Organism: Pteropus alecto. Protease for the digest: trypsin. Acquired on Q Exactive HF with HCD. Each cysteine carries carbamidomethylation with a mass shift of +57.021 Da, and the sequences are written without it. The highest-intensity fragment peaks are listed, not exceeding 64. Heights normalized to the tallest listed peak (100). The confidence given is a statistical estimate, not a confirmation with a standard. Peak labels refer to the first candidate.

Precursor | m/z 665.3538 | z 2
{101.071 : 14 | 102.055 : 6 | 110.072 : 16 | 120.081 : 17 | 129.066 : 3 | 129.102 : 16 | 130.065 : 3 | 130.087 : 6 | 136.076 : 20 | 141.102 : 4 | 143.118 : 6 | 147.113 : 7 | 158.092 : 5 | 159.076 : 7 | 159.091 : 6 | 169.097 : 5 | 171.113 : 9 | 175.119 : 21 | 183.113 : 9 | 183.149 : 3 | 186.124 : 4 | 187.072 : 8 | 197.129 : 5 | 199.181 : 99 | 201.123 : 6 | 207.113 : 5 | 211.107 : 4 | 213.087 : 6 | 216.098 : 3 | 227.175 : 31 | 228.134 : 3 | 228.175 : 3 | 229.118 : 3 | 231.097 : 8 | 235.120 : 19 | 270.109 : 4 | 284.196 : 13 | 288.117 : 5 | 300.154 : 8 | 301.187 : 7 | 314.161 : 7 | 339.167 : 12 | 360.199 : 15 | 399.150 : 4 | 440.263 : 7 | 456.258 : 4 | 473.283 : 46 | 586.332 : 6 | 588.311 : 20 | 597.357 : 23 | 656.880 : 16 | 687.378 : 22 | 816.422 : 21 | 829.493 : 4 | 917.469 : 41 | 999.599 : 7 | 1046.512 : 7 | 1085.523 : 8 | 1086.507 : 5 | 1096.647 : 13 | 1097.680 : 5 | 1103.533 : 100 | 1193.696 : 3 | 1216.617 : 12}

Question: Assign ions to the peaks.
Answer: 175.119 -> y1 +R; 360.199 -> y3 +GQ; 473.283 -> y4 +L; 588.311 -> y5 +D; 687.378 -> y6 +V; 816.422 -> y7 +E; 917.469 -> y8 +T; 1046.512 -> y9 +E; 1103.533 -> y10 +G; 1216.617 -> y11 +L; 227.175 -> b2 +IL; 284.196 -> b3 +G; 158.092 -> y1-NH3; 456.258 -> y4-NH3; 1085.523 -> y10-H2O; 1086.507 -> y10-NH3; 199.181 -> a2; 143.118 -> internal-LG-CO; 159.076 -> internal-GE-CO; 171.113 -> internal-LG; 187.072 -> internal-GE; 201.123 -> internal-EV-CO; 211.107 -> internal-EV-H2O; 213.087 -> internal-ET-H2O; 229.118 -> internal-EV; 231.097 -> internal-ET; 270.109 -> internal-GET-H2O; 288.117 -> internal-GET; 300.154 -> internal-LGE; 101.071 -> immonium Q; 102.055 -> immonium E

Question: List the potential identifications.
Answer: ILGETEVDLGQR, very strong, 99%

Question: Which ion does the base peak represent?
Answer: The ion at m/z 1103.533 is y10, corresponding to the last 10 residues (GETEVDLGQR), charge 1+.

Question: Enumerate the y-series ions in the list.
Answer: y1, y3, y4, y5, y6, y7, y8, y9, y10 and y11.